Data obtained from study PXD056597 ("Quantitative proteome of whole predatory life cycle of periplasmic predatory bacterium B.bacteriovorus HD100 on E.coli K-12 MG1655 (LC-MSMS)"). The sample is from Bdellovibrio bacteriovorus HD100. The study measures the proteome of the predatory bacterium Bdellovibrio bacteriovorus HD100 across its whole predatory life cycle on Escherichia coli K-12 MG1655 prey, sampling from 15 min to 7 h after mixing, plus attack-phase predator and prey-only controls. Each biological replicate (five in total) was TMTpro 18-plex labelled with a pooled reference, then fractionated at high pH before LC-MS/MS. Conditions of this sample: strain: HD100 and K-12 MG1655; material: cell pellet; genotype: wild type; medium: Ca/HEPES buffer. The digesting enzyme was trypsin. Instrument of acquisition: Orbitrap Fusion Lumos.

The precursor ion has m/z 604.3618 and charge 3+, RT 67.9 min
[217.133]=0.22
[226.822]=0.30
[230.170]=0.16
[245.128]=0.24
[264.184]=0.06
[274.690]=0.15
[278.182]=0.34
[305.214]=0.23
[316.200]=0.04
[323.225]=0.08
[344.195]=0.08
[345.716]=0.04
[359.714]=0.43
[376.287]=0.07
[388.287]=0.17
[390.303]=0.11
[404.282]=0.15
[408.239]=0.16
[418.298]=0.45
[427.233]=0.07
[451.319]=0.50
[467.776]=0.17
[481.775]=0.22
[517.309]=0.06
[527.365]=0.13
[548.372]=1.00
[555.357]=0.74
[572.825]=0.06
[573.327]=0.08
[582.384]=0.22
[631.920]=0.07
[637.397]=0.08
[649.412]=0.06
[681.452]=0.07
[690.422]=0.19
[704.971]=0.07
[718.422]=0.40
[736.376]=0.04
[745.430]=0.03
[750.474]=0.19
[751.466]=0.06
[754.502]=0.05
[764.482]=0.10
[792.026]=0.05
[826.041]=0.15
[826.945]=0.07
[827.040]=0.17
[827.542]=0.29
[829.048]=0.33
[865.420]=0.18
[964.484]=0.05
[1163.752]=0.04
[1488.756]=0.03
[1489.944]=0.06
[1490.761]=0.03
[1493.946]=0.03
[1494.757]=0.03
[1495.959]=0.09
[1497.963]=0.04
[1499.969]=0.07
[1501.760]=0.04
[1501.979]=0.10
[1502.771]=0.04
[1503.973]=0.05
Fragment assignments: 451.319 [y(1)] | 548.372 [y(2)] | 274.690 [y(2)^2] | 750.474 [y(4)] | 418.298 [b(1)] | 555.357 [b(2)] | 278.182 [b(2)^2] | 718.422 [b(3)] | 359.714 [b(3)^2] | 408.239 [b(4)^2] | 481.775 [b(5)^2] | 572.825 [b(7)-18^2] | 390.303 [a(1)] | 527.365 [a(2)] | 690.422 [a(3)] | 217.133 [int PF-28] | 245.128 [int PF] | 344.195 [int PFV] | 305.214 [tag ion] | 573.327 [b(7)-18^2 isotope]
Possible sequences:
1. [+304.2071]-IHYPFVTTPK[+304.2071] (99%)
Mods: a TMTpro tag on the N-terminus and a TMTpro tag on K10
Precursor mass error: -0.1 ppm
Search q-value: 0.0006
Source protein: Fido domain-containing protein (Bd2033, Q6MLH7)
Organism: Bdellovibrio bacteriovorus